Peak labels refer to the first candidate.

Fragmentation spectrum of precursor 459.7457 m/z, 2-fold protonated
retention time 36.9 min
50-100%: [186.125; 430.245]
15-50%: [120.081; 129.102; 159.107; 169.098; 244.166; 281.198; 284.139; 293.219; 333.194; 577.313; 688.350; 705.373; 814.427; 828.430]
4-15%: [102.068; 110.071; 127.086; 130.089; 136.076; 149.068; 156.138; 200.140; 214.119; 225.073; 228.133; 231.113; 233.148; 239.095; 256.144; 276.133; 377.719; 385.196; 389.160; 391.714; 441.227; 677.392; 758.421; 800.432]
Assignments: 333.194 y2, 430.245 y3, 577.313 y4, 705.373 y5, 214.119 b2, 129.102 y1-H2O, 688.350 y5-NH3, 186.125 a2, 200.140 internal VQ-CO, 228.133 internal VQ, 256.144 internal PW-CO, 276.133 internal QF, 284.139 internal PW, 120.081 F immonium
Best match: NVQFPWK [high, 98%]
PTMs: none
Chemical formula: C45H63N11O10
Monoisotopic mass: 917.4759 Da
Error: +1.0 ppm
Share of listed intensity explained: 56%
Bonds covered: 4 of 6
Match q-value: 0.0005
Measured neutral mass: 917.477 Da
Residues the ladder does not order: N1-V2, W6-K7

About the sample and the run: enzyme=trypsin.